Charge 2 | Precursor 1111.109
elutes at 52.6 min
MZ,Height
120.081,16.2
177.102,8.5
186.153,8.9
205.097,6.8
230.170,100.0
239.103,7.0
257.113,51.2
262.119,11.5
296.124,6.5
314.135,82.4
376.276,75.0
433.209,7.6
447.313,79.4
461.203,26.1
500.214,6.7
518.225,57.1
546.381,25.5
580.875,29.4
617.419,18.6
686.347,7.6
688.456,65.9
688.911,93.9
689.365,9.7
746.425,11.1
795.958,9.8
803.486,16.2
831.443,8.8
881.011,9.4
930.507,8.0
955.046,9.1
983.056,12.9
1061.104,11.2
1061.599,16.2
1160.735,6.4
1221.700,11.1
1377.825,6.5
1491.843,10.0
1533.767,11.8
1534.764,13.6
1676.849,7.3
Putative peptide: [+229.1629]-GVGFGLVDSEK[+100.0160]DAAVAK[+229.1629] - long shot, 30%
Neutral mass: 2220.203 Da
What each peak is:
  376.276 y1+
  447.313 y2+
  546.381 y3+
  617.419 y4+
  688.456 y5+
  803.486 y6+
  1533.767 b12+
  262.119 internal-GFG
  120.081 imm F
  230.170 cleaved tag
  1534.764 b12+ iso1

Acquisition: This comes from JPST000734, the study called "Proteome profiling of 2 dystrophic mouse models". Species sampled: Mus musculus. Recorded for this sample: strain: C57BL/6 background; material: tibialis anterior muscle; health: mixed: healthy and Duchenne muscular dystrophy models; time: 80 weeks of age; multiplexed genotypes: wild type, mdx, mdx52 (3 mice each); fraction: IEF fraction 12. Digestion of the proteins employed trypsin. Acquired on Q Exactive with HCD.